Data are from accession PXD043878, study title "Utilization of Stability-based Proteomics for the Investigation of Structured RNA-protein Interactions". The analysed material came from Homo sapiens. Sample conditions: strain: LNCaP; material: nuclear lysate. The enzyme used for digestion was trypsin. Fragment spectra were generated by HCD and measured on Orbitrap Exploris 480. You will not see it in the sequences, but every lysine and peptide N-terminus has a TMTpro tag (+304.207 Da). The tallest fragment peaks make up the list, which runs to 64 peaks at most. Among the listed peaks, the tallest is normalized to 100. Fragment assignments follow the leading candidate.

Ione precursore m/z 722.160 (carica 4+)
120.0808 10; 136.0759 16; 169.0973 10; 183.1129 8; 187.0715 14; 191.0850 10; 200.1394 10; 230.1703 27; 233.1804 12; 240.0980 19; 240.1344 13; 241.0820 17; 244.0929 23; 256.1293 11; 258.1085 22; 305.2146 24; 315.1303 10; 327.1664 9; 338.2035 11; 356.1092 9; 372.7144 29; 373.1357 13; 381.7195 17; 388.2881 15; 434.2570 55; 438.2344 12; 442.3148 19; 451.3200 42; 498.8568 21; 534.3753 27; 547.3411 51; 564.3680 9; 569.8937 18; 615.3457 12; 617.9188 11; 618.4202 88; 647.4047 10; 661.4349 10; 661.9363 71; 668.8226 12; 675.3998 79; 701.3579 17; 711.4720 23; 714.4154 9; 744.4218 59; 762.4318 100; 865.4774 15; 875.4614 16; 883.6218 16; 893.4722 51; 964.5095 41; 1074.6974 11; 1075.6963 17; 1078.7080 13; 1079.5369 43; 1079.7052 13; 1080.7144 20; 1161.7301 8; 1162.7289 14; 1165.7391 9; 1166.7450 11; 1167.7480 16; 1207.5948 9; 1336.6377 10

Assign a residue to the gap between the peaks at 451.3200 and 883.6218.
Gap of 432.3018 observed, consistent with residue mass 432.3021 for lysine (K) with a TMTpro tag.

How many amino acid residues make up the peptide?
Residues: 18.

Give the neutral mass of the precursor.
With 1.00728 as the proton mass, (m/z − 1.00728) × 4 = 2884.611 Da.

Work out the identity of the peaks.
  451.3200 y1
  883.6218 y2
  442.3148 y2^2+
  498.8568 y3^2+
  534.3753 y4^2+
  569.8937 y5^2+
  618.4202 y6^2+
  661.9363 y7^2+
  711.4720 y8^2+
  434.2570 b1
  547.3411 b2
  675.3998 b3
  762.4318 b4
  893.4722 b5
  964.5095 b6
  1079.5369 b7
  1207.5948 b8
  1336.6377 b9
  744.4218 b4-H2O
  875.4614 b5-H2O
  647.4047 a3
  865.4774 a5
  169.0973 PA internal
  187.0715 AD internal
  240.0980 QE-H2O internal
  240.1344 PAA internal
  244.0929 DQ internal
  256.1293 SPA internal
  258.1085 QE internal
  315.1303 ADQ internal
  327.1664 SPAA internal
  373.1357 DQE internal
  305.2146 cleaved tag

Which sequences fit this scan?
ELQSMADQEQVSPAAIKK
ID confidence: 99%

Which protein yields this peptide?
Pyrroline-5-carboxylate reductase 1, mitochondrial (PYCR1, P32322), residues 267 to 284.